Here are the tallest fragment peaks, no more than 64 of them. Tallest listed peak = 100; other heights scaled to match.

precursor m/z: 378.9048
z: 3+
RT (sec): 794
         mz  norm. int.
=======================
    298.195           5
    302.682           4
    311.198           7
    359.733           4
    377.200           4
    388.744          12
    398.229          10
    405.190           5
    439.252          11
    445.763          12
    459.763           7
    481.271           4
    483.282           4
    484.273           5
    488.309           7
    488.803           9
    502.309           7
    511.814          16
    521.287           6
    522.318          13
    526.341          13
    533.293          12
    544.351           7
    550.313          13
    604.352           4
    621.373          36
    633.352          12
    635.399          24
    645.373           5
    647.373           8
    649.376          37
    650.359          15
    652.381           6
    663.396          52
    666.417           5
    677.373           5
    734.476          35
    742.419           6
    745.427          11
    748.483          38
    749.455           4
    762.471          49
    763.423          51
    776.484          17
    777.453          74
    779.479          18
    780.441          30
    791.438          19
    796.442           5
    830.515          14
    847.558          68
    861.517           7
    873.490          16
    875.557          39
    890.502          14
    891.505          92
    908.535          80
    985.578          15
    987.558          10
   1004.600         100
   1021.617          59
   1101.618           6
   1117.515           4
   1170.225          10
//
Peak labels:
- y5, 652.381
- y6 +Q, 780.441
- y7 +K, 908.535
- y8 +L, 1021.617
- b6, 776.484
- b6^2, 388.744
- b7 +V, 875.557
- b8^2 +Q, 502.309
- y6-NH3, 763.423
- y7-NH3, 891.505
- y8-NH3, 1004.600
- a6, 748.483
- a7, 847.558
- QRHV internal, 521.287
- LKQR internal, 526.341
- KQRH internal, 550.313
Call: LLKQRHVQL
Estimated confidence: 99%
Monoisotopic mass: 1133.7033 Da | Mass error: -9.4 ppm | Order not shown by the fragments: R5-H6

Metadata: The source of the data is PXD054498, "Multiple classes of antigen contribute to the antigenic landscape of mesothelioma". The sample derives from Homo sapiens. Sample conditions: material: pleural effusion cells; clinical group: epithelioid malignant pleural mesothelioma; extract: HLA class I peptides (W6/32 immunoprecipitation). Prep note: protease digestion skipped. Analysis was carried out on Bruker Daltonics timsTOF series.